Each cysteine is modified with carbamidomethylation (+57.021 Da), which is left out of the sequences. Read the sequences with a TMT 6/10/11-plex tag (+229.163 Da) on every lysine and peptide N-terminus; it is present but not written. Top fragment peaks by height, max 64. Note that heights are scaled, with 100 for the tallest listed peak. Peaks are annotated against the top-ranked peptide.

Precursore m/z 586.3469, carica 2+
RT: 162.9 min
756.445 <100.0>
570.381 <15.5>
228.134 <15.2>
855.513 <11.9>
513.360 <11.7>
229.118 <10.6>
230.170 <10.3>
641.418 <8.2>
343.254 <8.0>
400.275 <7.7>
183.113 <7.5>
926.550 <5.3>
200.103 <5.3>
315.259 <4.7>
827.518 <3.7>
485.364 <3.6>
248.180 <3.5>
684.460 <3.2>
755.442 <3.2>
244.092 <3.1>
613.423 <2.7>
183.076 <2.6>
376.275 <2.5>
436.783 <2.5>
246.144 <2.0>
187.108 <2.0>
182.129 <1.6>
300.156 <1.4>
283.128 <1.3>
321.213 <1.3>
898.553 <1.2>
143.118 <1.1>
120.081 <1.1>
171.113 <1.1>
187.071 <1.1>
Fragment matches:
756.45 b6
570.38 b4
228.13 y2-H2O
855.51 b7
513.36 b3
229.12 y2-NH3
230.17 cleaved tag
641.42 b5
343.25 b1
400.28 b2
926.55 b8
200.10 int AQ
315.26 a1
827.52 a7
485.36 a3
244.09 int GAD
613.42 a5
246.14 y2
300.16 y3-NH3
898.55 a8
143.12 int GL-CO
171.11 int GL
187.07 int AD
Proposed sequence: LGLGADVAQV (99%)
Modified residues: only the fixed ones; Formula: C49[13C]4H91N12[15N]O16; Calculated mass: 1170.6811 Da; Matched intensity: 88%; Bonds covered: 8 of 9; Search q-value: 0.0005; Taxon: Homo sapiens; Stretches of unproven order: Q9-V10

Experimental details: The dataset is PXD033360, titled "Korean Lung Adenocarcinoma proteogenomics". Sampled organism(s): Homo sapiens. Sample conditions: material: lung tissue; clinical group: never-smoker lung adenocarcinoma without EGFR or ALK alteration; extract: tryptic peptides, high-pH reversed-phase fraction, global proteome; fraction: 21. The proteins underwent trypsin digestion. Fragmentation was carried out by HCD, with Q Exactive as the instrument.